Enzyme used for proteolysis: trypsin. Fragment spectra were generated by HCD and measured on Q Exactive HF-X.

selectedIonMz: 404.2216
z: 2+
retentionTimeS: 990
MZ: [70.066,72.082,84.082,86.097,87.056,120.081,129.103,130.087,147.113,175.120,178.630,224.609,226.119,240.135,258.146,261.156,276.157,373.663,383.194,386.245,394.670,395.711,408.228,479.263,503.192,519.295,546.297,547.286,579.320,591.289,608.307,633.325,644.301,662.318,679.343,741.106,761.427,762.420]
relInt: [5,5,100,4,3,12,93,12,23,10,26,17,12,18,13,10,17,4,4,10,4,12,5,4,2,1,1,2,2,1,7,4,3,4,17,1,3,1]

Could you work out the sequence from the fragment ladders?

In neutral form, the 2+ precursor at m/z 404.2216 has a mass of 806.429 Da.

y ladder, read from the C-terminal end, beginning with water plus a proton (19.018):
y1 147.113: +128.095 = K
y2 261.156: +114.043 = N
y3 408.228: +147.072 = F
y4 479.263: +71.035 = A
y5 608.307: +129.044 = E
y6 679.343: +71.036 = A
From the final y ion to the full peptide (MH+): 128.09 = K

This spectrum was matched to KAEAFNK, which has a computed mass of 806.429 Da.

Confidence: high, 99%
Marked peaks:
  147.113 y1+ +K
  261.156 y2+ +N
  408.228 y3+ +F
  479.263 y4+ +A
  240.135 y4++
  608.307 y5+ +E
  679.343 y6+ +A
  547.286 b5+
  129.103 y1-H2O+
  130.087 y1-NH3+
  662.318 y6-NH3+
  383.194 b4-NH3+
  644.301 b6-NH3+
  519.295 a5+
  395.711 parent-NH3++
  84.082 imm K-NH3
  87.056 imm N
  120.081 imm F